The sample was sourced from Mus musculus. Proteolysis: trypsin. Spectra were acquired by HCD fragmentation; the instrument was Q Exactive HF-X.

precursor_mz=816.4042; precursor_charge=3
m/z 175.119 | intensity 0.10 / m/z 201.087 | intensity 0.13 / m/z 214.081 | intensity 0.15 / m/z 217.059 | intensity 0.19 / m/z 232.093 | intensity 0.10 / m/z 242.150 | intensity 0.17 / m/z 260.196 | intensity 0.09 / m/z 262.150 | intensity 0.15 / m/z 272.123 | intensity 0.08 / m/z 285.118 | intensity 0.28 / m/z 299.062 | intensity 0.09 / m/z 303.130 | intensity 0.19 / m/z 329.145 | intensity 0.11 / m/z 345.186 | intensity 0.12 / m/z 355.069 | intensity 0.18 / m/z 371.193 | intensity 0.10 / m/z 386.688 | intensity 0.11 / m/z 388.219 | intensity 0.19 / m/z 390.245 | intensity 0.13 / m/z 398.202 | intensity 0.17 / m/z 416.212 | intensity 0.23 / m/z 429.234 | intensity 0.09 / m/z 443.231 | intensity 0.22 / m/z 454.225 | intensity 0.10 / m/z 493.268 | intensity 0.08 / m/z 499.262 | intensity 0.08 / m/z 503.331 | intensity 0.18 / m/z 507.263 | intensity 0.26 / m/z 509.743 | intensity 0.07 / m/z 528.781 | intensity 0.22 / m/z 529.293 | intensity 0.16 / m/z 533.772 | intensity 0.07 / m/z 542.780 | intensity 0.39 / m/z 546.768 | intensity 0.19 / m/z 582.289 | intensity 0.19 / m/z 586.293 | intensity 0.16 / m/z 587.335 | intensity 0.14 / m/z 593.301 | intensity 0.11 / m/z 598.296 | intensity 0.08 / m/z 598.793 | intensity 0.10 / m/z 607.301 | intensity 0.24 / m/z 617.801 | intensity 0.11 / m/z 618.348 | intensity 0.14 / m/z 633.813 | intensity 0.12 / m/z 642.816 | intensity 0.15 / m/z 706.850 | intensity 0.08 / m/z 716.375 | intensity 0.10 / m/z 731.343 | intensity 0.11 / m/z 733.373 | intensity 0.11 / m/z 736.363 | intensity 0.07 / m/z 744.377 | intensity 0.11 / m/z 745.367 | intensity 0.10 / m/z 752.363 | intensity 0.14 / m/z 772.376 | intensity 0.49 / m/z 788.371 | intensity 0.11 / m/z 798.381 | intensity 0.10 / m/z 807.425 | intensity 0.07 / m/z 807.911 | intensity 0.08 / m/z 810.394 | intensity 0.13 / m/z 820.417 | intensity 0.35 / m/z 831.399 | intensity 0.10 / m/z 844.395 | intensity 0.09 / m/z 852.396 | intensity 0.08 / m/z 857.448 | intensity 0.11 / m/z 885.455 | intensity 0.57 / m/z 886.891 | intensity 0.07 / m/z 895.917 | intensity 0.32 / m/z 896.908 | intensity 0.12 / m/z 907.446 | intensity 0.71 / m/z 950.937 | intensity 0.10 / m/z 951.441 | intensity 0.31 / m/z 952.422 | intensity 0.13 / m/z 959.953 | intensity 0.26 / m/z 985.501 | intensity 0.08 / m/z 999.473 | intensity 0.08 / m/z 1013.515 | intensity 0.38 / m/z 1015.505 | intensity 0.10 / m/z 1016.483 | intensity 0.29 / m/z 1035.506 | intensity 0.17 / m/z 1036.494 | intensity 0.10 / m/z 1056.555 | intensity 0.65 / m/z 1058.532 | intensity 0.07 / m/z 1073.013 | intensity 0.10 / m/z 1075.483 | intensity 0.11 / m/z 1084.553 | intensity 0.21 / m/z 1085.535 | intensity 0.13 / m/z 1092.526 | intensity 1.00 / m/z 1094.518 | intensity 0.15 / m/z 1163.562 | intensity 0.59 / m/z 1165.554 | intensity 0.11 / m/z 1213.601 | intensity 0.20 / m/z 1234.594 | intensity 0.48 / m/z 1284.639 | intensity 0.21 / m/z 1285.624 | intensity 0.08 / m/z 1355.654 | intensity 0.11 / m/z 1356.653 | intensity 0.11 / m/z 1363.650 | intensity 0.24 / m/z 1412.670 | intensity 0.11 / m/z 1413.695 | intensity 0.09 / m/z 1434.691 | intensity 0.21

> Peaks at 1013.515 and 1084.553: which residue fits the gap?
Subtraction gives 71.038, which matches the residue mass of alanine (A) (71.037).

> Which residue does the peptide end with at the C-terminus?
Arginine, R.

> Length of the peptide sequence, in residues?
The peptide has 23 residues.

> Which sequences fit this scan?
SRTPGSWLQAEAAGQSSDDIKSR
Certainty: 0.99
Also possible: none

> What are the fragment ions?
175.119 = y1, 201.087 = int AE, 242.150 = int LQ, 262.150 = y2, 272.123 = int AEA, 285.118 = int QSS-H2O, 303.130 = int QSS, 329.145 = int QAE, 345.186 = b3, 386.688 = b7++, 390.245 = y3, 443.231 = b8++, 454.225 = y8++, 499.262 = b5, 503.331 = y4, 507.263 = b9++, 509.743 = y9-NH3++, 533.772 = b10-H2O++, 542.780 = b10++, 546.768 = y10++, 582.289 = y11++, 586.293 = b6, 598.296 = b11-H2O++, 598.793 = b11-NH3++, 607.301 = b11++, 617.801 = y12++, 618.348 = y5, 633.813 = b12-H2O++, 642.816 = b12++, 706.850 = b14++, 733.373 = y6, 744.377 = a7, 772.376 = b7, 810.394 = precursor-H2O+++, 820.417 = y7, 885.455 = b8, 907.446 = y8, 1013.515 = b9, 1035.506 = y9, 1056.555 = a10, 1075.483 = y10-NH3, 1084.553 = b10, 1092.526 = y10, 1163.562 = y11, 1213.601 = b11, 1234.594 = y12, 1284.639 = b12, 1355.654 = b13, 1356.653 = b13 isotope, 1363.650 = y13, 1412.670 = b14, 1434.691 = y14